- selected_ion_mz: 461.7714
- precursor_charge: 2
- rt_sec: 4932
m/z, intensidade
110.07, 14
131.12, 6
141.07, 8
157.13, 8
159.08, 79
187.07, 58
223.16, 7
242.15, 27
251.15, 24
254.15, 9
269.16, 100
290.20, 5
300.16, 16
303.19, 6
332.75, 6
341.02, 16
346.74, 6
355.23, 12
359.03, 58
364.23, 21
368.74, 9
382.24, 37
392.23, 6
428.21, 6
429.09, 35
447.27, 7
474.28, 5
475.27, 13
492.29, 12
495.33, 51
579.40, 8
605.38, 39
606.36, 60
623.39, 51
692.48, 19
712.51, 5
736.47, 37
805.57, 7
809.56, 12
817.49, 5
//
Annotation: 269.16 [y2], 382.24 [y3], 495.33 [y4], 623.39 [y5], 736.47 [y6], 368.74 [y6^2+], 187.07 [b2], 300.16 [b3], 428.21 [b4], 251.15 [y2-H2O], 364.23 [y3-H2O], 606.36 [y5-NH3], 159.08 [a2], 242.15 [LQ internal], 355.23 [LQI internal], 492.29 [QILH internal], 110.07 [immonium H]
Peptide call: DALQILHI, 0.99
Modifications: none; Chemical formula: C42H71N11O12; Calculated mass: 921.5284 Da; Precursor mass error: -0.1 ppm; Matched intensity: 67%; Bond coverage: 5 of 7; Source protein: TOG array regulator of axonemal microtubules protein 1 (TOGARAM1, Q9Y4F4); Organism: Homo sapiens

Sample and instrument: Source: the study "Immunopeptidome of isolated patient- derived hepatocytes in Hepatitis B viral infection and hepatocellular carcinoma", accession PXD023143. The biological source of the sample is Homo sapiens. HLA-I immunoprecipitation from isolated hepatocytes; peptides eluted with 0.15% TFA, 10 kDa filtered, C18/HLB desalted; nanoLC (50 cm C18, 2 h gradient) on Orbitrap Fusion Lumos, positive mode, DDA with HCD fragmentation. Sample details: extract: HLA-I bound peptides (immunoprecipitation). Protease: none. Instrument: Orbitrap Fusion Lumos; fragmentation: HCD.